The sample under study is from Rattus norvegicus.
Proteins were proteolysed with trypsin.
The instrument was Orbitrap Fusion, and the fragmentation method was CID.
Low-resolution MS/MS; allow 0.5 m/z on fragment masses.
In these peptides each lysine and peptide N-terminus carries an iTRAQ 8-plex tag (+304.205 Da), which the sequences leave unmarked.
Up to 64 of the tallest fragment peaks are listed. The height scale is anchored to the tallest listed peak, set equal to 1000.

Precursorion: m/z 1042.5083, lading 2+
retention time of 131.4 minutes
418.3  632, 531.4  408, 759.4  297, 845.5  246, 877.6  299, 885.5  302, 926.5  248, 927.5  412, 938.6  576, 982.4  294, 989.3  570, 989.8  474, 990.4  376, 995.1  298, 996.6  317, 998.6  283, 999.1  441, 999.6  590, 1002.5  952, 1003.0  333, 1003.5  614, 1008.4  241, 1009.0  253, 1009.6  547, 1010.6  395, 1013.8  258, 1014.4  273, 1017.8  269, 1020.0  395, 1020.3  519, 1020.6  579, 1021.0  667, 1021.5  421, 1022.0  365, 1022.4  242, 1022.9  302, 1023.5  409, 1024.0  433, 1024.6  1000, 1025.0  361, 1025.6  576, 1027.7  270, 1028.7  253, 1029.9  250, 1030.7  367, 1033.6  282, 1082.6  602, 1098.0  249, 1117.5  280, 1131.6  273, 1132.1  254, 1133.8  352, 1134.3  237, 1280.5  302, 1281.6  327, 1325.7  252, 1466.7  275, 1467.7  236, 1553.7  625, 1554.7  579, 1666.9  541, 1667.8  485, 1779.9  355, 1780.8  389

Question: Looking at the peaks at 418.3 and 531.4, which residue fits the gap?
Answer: Spacing 113.1 -> leucine or isoleucine (L/I), residue mass 113.1.

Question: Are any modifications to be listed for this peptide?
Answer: No reportable modification.

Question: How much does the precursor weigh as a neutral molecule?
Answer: By the relation M = (m/z − 1.00728) × 2, M is 2083.002 Da.

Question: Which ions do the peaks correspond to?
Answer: 759.4 y6; 1002.5 y8 +NE; 1117.5 y9 +D; 1280.5 y10 +Y; 1466.7 y11 +W; 1553.7 y12 +S; 1666.9 y13 +I; 418.3 b1 +L; 531.4 b2 +I; 1082.6 b6; 1325.7 b8 +NE; 1033.6 precursor-18(2+); 1467.7 y11 isotope; 1554.7 y12 isotope; 1667.8 y13 isotope

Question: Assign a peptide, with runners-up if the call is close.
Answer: LISWYDNEYGYSNR
Confidence: 99%
Other possibilities: none found

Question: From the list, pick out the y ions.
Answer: y6, y8, y9, y10, y11, y12 and y13.

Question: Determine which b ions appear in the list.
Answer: b1, b2, b6 and b8.

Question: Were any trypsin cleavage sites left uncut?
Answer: None.

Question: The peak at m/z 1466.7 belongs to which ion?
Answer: m/z 1466.7 is assigned as y11, that is, the last 11 residues (WYDNEYGYSNR), charge 1+.